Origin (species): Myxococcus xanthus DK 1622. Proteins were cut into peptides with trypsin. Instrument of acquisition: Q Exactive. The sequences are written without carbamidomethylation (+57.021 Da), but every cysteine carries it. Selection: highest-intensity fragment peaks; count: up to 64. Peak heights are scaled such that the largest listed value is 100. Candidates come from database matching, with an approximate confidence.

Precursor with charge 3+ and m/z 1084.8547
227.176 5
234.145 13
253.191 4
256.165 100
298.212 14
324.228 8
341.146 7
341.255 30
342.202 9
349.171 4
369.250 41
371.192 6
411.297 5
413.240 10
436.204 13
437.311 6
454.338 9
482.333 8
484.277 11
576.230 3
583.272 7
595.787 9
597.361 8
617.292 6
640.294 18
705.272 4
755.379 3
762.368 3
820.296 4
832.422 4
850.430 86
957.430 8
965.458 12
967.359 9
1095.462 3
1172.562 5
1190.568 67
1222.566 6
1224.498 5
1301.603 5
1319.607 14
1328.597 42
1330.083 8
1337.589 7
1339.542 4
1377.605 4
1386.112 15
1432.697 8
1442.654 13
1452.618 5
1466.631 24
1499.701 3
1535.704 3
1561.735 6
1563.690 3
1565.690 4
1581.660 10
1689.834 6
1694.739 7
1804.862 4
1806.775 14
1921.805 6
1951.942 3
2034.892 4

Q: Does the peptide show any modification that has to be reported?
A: None.

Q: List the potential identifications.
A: {"LAALLDPDSFEEFDKELEPQDPLGFSDSK": "99%"}

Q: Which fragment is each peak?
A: 234.145 [y2] | 349.171 [y3] | 436.204 [y4] | 583.272 [y5] | 640.294 [y6] | 850.430 [y8] | 965.458 [y9] | 1190.568 [y11] | 595.787 [y11 2+] | 1319.607 [y12] | 1432.697 [y13] | 1561.735 [y14] | 1689.834 [y15] | 1804.862 [y16] | 1951.942 [y17] | 1222.566 [y21 2+] | 1328.597 [y23 2+] | 1386.112 [y24 2+] | 1442.654 [y25 2+] | 256.165 [b3] | 369.250 [b4] | 482.333 [b5] | 597.361 [b6] | 832.422 [y8-H2O] | 1377.605 [y24-NH3 2+] | 341.255 [a4] | 454.338 [a5] | 227.176 [int. LL] | 298.212 [int. ALL] | 341.146 [int. PQD] | 342.202 [int. LLD] | 413.240 [int. ALLD] | 576.230 [int. PDSFE] | 617.292 [int. PLGFSD] | 705.272 [int. PDSFEE]